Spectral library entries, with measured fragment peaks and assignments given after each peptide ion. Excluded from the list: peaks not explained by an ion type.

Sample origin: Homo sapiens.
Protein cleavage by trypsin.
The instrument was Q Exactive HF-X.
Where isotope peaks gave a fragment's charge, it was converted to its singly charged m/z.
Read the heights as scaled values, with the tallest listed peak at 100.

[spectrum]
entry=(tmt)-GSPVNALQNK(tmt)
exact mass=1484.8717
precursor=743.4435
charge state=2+
mass=230.171;height=100 [tag ion]  mass=1485.885;height=60 [prec]  mass=376.277;height=34 [y1]  mass=374.225;height=19 [b2]
mass=346.230;height=11 [a2]  mass=618.379;height=10 [y3]  mass=490.320;height=10 [y2]  mass=755.428;height=9 [b6]
mass=684.390;height=9 [b5]  mass=287.192;height=8 [b1]  mass=1112.667;height=7 [y8]  mass=868.512;height=7 [b7]
mass=731.463;height=6 [y4]  mass=570.347;height=6 [b4]  mass=916.544;height=5 [y6]  mass=542.351;height=5 [a4]
mass=727.433;height=4 [a6]  mass=996.571;height=4 [b8]  mass=802.502;height=4 [y5]
P(correct): 99%

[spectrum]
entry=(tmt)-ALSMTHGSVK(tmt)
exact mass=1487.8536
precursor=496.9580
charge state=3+
mass=110.072;height=100 [H immonium]  mass=230.171;height=92 [tag ion]  mass=376.277;height=45 [y1]  mass=619.399;height=39 [y4]
mass=501.325;height=34 [b3]  mass=632.366;height=23 [b4]  mass=733.414;height=20 [b5]  mass=562.378;height=14 [y3]
mass=414.292;height=13 [b2]  mass=301.208;height=12 [b1]  mass=756.458;height=11 [y5]  mass=475.345;height=10 [y2]
mass=715.403;height=10 [b5-H2O]  mass=195.088;height=8 [int. HG]  mass=705.419;height=7 [a5]  mass=483.314;height=7 [b3-H2O]
mass=604.370;height=7 [a4]  mass=104.053;height=7 [M immonium]  mass=273.213;height=5 [a1]  mass=614.355;height=5 [b4-H2O]
mass=927.495;height=5 [b7]  mass=167.093;height=4 [int. HG-CO]  mass=239.114;height=3 [int. TH]  mass=386.297;height=2 [a2]
mass=1014.526;height=2 [b8]  mass=601.388;height=2 [y4-H2O]  mass=369.727;height=2 [y5-H2O 2+]
P(correct): 99%

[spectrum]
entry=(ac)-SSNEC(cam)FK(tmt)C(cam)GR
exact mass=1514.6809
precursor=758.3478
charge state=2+
mass=1515.694;height=100 [prec]  mass=230.171;height=46 [tag ion]  mass=1056.531;height=22 [y6]  mass=175.119;height=20 [y1]
mass=331.126;height=16 [b3]  mass=199.072;height=13 [b2-H2O]  mass=460.168;height=11 [b4]  mass=313.115;height=10 [b3-H2O]
mass=112.087;height=10 [R-NH3 immonium]  mass=392.172;height=9 [y3]  mass=896.499;height=9 [y5]  mass=232.141;height=9 [y2]
mass=732.405;height=8 [y4-NH3]  mass=749.345;height=8 [prec-H2O 2+]  mass=158.093;height=8 [y1-NH3]  mass=1386.651;height=7 [y9]
mass=749.431;height=7 [y4]  mass=1039.505;height=7 [y6-NH3]  mass=879.474;height=7 [y5-NH3]  mass=1185.575;height=7 [y7]
mass=1299.617;height=6 [y8]  mass=375.146;height=6 [y3-NH3]  mass=133.043;height=5 [C(cam) immonium]  mass=314.099;height=4 [b3-NH3]
mass=102.055;height=4 [a1]  mass=1167.563;height=4 [y7-H2O]  mass=1282.590;height=4 [y8-NH3]  mass=442.158;height=4 [b4-H2O]
mass=1124.533;height=3 [b7]  mass=1168.546;height=3 [y7-NH3]  mass=665.366;height=3 [int. C(cam)FK(tmt)]  mass=120.081;height=3 [F immonium]
P(correct): 99%

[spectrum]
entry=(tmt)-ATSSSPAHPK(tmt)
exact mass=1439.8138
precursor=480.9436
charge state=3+
mass=110.072;height=100 [H immonium]  mass=473.329;height=93 [y2]  mass=230.171;height=34 [tag ion]  mass=663.353;height=27 [b5]
mass=831.444;height=24 [b7]  mass=376.277;height=19 [y1]  mass=803.447;height=16 [a7]  mass=645.342;height=14 [b5-H2O]
mass=576.320;height=12 [b4]  mass=635.359;height=5 [a5]  mass=489.290;height=5 [b3]  mass=305.698;height=5 [y3 2+]
mass=301.208;height=5 [b1]  mass=237.169;height=5 [y2 2+]  mass=273.213;height=4 [a1]  mass=558.311;height=3 [b4-H2O]
mass=209.104;height=3 [int. AH]  mass=610.387;height=2 [y3]  mass=402.255;height=2 [b2]  mass=742.395;height=2 [b6-H2O]
P(correct): 99%